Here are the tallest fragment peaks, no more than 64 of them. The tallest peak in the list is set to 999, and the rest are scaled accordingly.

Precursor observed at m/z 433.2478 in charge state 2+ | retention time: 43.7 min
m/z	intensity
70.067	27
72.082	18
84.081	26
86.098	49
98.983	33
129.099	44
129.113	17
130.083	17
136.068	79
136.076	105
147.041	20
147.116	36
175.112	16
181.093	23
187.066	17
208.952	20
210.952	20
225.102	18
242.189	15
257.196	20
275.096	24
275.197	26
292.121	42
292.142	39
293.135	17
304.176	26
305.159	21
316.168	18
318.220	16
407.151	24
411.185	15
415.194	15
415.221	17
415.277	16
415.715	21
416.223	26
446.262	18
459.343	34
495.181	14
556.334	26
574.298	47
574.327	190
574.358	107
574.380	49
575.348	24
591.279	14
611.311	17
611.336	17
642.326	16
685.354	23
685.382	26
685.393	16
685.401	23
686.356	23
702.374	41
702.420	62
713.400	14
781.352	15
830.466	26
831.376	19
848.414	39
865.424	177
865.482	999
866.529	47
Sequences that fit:
  YQDALKK 99%
Modifications: none
Mass error: +12.2 ppm
Matched intensity: 54%
Protein: Large ribosomal subunit protein uL1 (rplA, B2G5T2)
Position in protein: 9-15
Residues the ladder does not order: A4-L5
Ions assigned: 865.482 -> parent; 574.358 -> y5; 136.076 -> Imm-Y; 702.420 -> y6; 86.098 -> Imm-L/I; 292.121 -> b2; 702.374 -> b6-NH3; 147.116 -> y1; 459.343 -> y4; 275.197 -> y2; 556.334 -> y5-H2O; 84.081 -> Imm-K-NH3; 275.096 -> b2-NH3; 407.151 -> b3; 257.196 -> y2-H2O; 130.083 -> y1-NH3; 685.393 -> y6-NH3; 591.279 -> b5

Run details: Sample conditions: organism: Lactobacillus reuteri; strain: ATCC 23272; material: cell pellet; time: 60 h growth; medium: MRS broth, anaerobic. The protease used was trypsin. Run on TripleTOF 5600.